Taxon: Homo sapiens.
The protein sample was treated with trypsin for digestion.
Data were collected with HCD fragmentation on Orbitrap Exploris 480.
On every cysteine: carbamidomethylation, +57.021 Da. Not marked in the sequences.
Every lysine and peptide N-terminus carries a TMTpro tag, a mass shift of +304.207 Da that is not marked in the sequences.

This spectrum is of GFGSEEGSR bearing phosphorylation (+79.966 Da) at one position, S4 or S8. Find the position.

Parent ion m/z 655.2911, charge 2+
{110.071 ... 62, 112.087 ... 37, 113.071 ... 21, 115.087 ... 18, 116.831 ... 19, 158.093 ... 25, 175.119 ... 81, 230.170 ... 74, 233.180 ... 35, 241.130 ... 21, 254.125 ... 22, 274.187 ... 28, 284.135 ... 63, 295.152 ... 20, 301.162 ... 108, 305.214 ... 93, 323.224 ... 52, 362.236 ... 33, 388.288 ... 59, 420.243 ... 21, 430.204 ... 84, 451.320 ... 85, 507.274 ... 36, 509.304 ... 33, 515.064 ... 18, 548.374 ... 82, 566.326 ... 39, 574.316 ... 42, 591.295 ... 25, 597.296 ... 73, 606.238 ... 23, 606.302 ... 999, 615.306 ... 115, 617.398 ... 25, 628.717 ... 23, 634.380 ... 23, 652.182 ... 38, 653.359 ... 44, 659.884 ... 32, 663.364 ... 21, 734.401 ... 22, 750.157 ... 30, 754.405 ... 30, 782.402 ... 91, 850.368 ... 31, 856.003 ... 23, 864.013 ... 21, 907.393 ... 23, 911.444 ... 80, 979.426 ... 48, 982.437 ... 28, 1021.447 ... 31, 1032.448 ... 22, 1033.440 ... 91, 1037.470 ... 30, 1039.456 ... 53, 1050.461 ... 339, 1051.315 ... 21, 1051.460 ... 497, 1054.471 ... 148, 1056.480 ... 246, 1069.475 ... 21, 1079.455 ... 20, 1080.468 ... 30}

S8 bears the modification, and the peptide is GFGSEEGS[+79.9663]R. Judged by b4 at 653.359, b5 at 782.402 and b6 at 911.444, the fit is to S8 and not to S4.

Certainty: firm
Ions assigned: 175.12: y1 | 362.24: b1 | 509.30: b2 | 566.33: b3 | 653.36: b4 | 782.40: b5 | 911.44: b6 | 158.09: y1-17 | 301.16: y3-98 | 430.20: y4-98 | 850.37: y8-98 | 754.41: a5 | 606.30: precursor-98(2+) | 112.09: imm(R-17) | 305.21: cleaved tag